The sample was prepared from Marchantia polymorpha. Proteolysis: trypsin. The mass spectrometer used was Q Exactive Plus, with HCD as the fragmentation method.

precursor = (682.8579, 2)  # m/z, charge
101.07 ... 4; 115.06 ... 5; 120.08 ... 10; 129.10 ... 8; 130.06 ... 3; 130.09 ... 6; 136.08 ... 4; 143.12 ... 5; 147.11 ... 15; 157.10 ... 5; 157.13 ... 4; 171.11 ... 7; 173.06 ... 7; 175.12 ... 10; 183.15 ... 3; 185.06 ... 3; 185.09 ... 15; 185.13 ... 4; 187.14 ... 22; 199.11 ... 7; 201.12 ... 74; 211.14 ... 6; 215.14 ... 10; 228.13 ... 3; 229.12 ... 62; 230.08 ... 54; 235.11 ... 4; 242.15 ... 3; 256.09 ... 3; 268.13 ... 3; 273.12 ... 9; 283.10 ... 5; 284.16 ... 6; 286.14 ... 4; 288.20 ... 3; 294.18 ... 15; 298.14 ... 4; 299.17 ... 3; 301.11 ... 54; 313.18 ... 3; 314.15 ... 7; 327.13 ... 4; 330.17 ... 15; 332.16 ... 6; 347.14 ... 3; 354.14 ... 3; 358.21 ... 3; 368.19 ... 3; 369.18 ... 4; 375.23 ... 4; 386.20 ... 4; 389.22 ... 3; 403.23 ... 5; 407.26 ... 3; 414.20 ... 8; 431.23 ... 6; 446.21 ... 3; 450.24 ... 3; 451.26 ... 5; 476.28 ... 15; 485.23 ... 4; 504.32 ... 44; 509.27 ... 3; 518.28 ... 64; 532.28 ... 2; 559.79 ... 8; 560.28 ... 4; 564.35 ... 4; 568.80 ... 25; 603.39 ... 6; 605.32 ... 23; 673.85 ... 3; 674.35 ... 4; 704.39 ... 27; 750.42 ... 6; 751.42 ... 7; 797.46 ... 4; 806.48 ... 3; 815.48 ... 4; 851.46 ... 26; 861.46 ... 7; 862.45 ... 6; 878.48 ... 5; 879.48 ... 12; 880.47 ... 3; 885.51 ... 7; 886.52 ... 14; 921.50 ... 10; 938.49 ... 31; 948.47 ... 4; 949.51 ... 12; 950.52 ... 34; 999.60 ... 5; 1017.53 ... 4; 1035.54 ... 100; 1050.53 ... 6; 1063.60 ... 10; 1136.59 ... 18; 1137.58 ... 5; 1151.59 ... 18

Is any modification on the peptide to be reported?
No, none.

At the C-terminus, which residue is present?
Residue: arginine (R).

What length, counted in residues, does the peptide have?
The peptide is 12 residues long.

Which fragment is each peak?
175.12	y1
288.20	y2
375.23	y3
476.28	y4
605.32	y5
704.39	y6
851.46	y7
938.49	y8
1035.54	y9
518.28	y9(2+)
1136.59	y10
568.80	y10(2+)
229.12	b2
330.17	b3
358.21	y3-NH3
1017.53	y9-H2O
509.27	y9-H2O(2+)
559.79	y10-H2O(2+)
560.28	y10-NH3(2+)
201.12	a2
673.85	p-H2O(2+)
157.10	PS-CO internal
171.11	TP-CO internal
185.09	PS internal
187.14	IT-CO internal
199.11	TP internal
215.14	IT internal
235.11	SF internal
268.13	TPS-H2O internal
286.14	TPS internal
314.15	PSF-H2O internal
332.16	PSF internal
120.08	imm F
674.35	p-H2O(2+) isotope

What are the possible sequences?
DITPSFVETSLR
Confidence: 99%

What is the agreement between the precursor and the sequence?
The error is +2.1 ppm relative to the theoretical m/z of 682.8564.